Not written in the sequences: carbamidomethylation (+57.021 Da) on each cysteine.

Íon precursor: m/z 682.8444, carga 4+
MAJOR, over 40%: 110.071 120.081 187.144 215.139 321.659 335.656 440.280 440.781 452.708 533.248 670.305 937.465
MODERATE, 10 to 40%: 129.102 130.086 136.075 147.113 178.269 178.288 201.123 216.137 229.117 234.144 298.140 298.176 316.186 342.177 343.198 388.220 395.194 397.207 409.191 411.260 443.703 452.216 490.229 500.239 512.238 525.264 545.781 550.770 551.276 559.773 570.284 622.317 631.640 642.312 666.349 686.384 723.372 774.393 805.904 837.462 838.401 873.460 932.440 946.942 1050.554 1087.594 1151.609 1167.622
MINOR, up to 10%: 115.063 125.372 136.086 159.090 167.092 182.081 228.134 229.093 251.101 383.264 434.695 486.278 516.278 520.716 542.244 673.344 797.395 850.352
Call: DRFNHFSLTLNTNHGHILVDYSK (very high)
Mods: none
Chemical formula: C122H182N36O36
Calculated monoisotopic mass: 2727.3517 Da
Precursor error: -1.2 ppm
Bonds covered: 12 of 22
Protein match: Glucose-6-phosphate isomerase (GPI, P06744)
Organism: Homo sapiens
Residues whose order the peaks leave open: D1-N4, L8-T9, L10-N11, T12-H14, G15-H16, I17-V19
Fragment ions: immonium H at 110.071, immonium F at 120.081, y1-H2O at 129.102, y1-NH3 at 130.086, immonium Y at 136.075, y1 at 147.113, y2-H2O at 216.137, y2 at 234.144, b5++ at 335.656, y3 at 397.207, b6++ at 409.191, b7-H2O++ at 443.703, b7++ at 452.708, b8-H2O++ at 500.239, y4 at 512.238, y9++ at 516.278, b4 at 533.248, b9-H2O++ at 550.770, b9-H2O++ 13C at 551.276, b9++ at 559.773, a5 at 642.312, b5 at 670.305, b11++ at 673.344, y14-NH3++ at 797.395, y7 at 837.462
Another precursor seems to contribute: TLTIVDTGIGM[+15.9949]TK, 2+, precursor 683.37. Ions: b2 at 215.139, b3 at 316.186, y3 at 395.194, y4 at 452.216, y7 at 723.372, y8 at 838.401, y9 at 937.465, y10 at 1050.554

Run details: Derived from Homo sapiens. Experimental condition: material: conditioned medium; strain: leader subpopulation. Cleaved with trypsin. Which instrument and fragmentation? Thermo Orbitrap Fusion Lumos Tribrid and HCD.